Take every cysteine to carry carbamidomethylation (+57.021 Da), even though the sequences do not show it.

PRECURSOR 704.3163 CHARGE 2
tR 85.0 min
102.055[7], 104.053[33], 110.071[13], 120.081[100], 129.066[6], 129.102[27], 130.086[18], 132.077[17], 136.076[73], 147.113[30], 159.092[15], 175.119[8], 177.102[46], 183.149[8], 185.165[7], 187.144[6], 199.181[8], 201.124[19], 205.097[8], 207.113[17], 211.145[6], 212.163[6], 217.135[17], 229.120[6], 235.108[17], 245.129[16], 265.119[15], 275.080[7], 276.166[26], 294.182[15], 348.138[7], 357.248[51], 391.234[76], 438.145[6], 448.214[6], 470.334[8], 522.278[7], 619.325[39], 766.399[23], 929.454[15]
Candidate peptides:
1. GFNCYFPMPFK (prob. 99%)
Elemental formula: C68H90N14O15S2
Mass error: +2.1 ppm
Explained intensity: 67%
Bonds covered: 8 of 10
Observed mass: 1406.618 Da
Peak labels: imm(F) (120.081), y3 (391.234), imm(Y) (136.076), a2 (177.102), y5 (619.325), imm(M) (104.053), y1 (147.113), y1-H2O (129.102), y6 (766.399), y1-NH3 (130.086), int(FP-CO) (217.135), int(FP) (245.129), y2 (294.182), y7 (929.454), b2 (205.097), int(NC) (275.080), y4 (522.278), int(NCY) (438.145)

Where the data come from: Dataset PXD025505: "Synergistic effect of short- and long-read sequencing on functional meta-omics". Sample details: organism: human gut metagenome; material: feces; clinical group: healthy; extract: protein fraction from sequential DNA/RNA/protein extraction, in-gel tryptic digest. Digested with trypsin. Source instrument: Q Exactive HF.